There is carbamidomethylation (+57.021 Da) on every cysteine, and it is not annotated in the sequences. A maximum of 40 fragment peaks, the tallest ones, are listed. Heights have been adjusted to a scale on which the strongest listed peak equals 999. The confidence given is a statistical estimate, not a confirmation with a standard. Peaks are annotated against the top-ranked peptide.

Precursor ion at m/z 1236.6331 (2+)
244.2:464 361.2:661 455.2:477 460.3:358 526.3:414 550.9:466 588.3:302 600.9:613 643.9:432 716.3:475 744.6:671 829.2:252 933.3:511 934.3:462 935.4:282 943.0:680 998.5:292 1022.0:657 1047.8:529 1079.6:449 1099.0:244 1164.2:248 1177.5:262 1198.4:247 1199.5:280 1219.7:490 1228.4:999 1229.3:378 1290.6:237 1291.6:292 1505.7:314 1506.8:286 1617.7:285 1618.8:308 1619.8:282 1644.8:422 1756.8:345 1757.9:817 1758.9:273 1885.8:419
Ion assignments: 943.0 is b(17)++, 361.2 is y(3), 1022.0 is y(19)++, 716.3 is y(6), 643.9 is b(5), 1644.8 is y(15), 1885.8 is y(18), 460.3 is y(4), 1756.8 is b(16), 588.3 is y(5), 1199.5 is y(10)-H2O, 829.2 is y(7), 1198.4 is b(11)
Ranked matches:
1) WEDRGPSGQGQGQFLIQQVTLK: 99%
Molecular formula: C109H170N32O34; Error: -1.6 ppm; Intensity explained: 33%; Protein's organism: Homo sapiens; Neutral mass: 2471.252 Da; Residues the ladder does not order: W1-D3, P6-S7, G8-Q11, G12-L15, T20-K22

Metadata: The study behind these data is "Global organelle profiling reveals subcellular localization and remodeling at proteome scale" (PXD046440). The study covers Homo sapiens and Human coronavirus OC43. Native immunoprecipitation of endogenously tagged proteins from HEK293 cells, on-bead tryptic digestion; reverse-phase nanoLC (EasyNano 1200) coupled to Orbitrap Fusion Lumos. Protein cleavage by trypsin. Instrument: Orbitrap Fusion Lumos (fragmentation by HCD). The fragment scans are low resolution (about ±0.5 m/z).